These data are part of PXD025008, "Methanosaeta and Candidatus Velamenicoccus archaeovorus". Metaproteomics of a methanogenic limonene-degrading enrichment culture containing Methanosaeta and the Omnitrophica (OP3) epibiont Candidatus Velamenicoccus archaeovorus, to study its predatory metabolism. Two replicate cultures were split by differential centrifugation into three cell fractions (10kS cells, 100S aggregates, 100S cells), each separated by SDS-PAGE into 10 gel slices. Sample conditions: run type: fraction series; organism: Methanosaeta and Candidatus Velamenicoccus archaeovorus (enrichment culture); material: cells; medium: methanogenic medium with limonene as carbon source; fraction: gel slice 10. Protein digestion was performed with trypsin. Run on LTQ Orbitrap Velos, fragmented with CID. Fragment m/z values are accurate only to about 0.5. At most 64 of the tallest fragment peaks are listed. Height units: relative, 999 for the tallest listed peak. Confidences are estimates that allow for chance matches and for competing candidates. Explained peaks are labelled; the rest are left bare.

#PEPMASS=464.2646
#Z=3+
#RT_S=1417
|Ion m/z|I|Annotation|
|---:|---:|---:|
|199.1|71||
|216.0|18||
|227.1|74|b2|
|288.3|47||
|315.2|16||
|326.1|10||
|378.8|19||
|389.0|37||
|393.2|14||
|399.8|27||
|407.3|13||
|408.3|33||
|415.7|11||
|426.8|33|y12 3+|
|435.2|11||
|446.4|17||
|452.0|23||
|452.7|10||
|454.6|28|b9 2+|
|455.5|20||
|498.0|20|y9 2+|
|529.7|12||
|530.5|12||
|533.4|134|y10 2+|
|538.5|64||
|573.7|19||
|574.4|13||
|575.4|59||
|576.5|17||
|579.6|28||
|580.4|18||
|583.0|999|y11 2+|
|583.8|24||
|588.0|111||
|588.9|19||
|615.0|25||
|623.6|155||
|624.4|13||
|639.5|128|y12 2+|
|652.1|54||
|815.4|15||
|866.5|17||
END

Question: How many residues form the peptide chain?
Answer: Residues: 13.

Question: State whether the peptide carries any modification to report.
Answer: Negative.

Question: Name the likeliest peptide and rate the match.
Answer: IIVAKPGLDGHDR
Conf.: very high, 99%

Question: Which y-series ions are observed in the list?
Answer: y9, y10, y11 and y12.

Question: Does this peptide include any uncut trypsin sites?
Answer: No, none.

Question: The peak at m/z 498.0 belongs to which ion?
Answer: The peak at m/z 498.0 is the ion y9 2+, which here means the last 9 residues (KPGLDGHDR), charge 2+.